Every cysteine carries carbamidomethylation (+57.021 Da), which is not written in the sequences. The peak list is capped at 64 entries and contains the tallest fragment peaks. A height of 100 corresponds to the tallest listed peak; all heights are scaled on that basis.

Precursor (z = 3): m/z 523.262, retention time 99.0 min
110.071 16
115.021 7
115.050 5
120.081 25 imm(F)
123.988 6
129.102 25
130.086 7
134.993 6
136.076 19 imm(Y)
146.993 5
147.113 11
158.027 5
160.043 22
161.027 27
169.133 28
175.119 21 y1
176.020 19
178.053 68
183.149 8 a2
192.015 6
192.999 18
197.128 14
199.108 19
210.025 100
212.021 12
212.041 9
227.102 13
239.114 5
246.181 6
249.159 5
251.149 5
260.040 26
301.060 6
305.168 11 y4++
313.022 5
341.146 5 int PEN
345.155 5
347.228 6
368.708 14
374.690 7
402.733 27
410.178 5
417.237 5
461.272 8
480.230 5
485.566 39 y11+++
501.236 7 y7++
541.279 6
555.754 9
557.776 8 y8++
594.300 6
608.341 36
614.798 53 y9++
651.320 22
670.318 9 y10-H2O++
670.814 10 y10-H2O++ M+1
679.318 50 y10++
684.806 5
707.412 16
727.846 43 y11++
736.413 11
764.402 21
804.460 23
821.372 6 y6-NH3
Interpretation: LPENLYNDRMFR, 99%
Mods: none
Elemental formula: C69H106N20O20S
Theoretical neutral mass: 1566.7613 Da
Bonds covered: 7 of 11
Species: Homo sapiens
Observed mass: 1566.764 Da
Likely also present: GGQTHLGLPVFNTVK (3+, m/z 523.29): 115.05 b2, 147.11 y1, 246.18 y2, 347.23 y3, 461.27 y4, 594.30 b6, 608.34 y5, 651.32 b7, 707.41 y6, 764.40 b8, 804.46 y7

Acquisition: Species in the dataset: Homo sapiens and Mus musculus. Peptides were generated by digestion with trypsin. For these measurements the instrument was Q Exactive.